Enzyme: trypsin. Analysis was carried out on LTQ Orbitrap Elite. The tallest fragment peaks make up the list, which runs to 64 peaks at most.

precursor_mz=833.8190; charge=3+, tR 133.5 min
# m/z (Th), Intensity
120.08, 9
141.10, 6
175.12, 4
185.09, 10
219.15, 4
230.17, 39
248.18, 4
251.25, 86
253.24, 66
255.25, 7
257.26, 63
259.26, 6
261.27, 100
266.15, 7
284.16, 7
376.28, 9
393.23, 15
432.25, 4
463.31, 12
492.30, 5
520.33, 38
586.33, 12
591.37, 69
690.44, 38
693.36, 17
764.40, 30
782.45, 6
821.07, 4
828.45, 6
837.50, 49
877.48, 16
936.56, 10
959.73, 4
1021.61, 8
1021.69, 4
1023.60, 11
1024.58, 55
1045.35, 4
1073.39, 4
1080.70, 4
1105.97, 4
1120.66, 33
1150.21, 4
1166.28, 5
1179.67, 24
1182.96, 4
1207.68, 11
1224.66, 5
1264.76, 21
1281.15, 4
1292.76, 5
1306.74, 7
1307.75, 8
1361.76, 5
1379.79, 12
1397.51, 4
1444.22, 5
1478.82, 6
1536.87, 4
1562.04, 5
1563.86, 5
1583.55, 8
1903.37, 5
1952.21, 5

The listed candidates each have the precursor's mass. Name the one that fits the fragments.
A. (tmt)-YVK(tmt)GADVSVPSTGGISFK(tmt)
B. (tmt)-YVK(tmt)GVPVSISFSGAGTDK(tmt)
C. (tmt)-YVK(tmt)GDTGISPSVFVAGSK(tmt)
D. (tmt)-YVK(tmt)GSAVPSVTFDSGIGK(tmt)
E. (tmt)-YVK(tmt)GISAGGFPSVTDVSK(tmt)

Best fit: C
Matches (b and y ions) = 4 for A, 3 for B, 19 for C, 4 for D and 4 for E.

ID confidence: 0.99
Peak assignments:
376.28: y1
463.31: y2
520.33: y3
591.37: y4
690.44: y5
837.50: y6
936.56: y7
1023.60: y8
1120.66: y9
1207.68: y10
1478.82: y13
393.23: b1
492.30: b2
1021.61: b5
1179.67: b7
1292.76: b8
1379.79: b9
1563.86: b11
782.45: b11²⁺
1361.76: b9-H2O
1264.76: a8
266.15: internal-PSV-H2O
284.16: internal-PSV
120.08: imm. F
230.17: cleaved tag